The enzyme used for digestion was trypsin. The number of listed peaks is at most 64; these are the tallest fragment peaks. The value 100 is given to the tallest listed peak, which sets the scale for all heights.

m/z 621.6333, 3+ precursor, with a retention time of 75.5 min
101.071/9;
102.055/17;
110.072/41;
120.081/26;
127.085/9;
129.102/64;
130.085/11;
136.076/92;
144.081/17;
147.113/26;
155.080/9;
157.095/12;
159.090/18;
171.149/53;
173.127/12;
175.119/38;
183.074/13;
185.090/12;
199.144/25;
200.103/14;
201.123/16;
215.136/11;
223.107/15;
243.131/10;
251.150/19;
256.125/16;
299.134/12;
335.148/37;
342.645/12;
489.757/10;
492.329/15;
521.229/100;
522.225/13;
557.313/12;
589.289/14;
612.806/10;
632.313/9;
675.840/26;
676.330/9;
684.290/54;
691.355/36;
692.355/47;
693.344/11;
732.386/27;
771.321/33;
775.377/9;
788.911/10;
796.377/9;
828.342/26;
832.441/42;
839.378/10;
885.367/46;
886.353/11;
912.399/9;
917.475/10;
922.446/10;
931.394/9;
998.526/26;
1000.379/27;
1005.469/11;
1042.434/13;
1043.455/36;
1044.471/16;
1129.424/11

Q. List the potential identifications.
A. IKHLLEEDGGSYWC(cam)R - high, 98%

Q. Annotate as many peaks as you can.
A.
- 102.06: E immonium
- 110.07: H immonium
- 136.08: Y immonium
- 159.09: W immonium
- 175.12: y(1)
- 335.15: y(2)
- 342.65: y(4)^2
- 492.33: b(4)
- 521.23: y(3)
- 684.29: y(4)
- 771.32: y(5)
- 828.34: y(6)
- 885.37: y(7)
- 1000.38: y(8)
- 1129.42: y(9)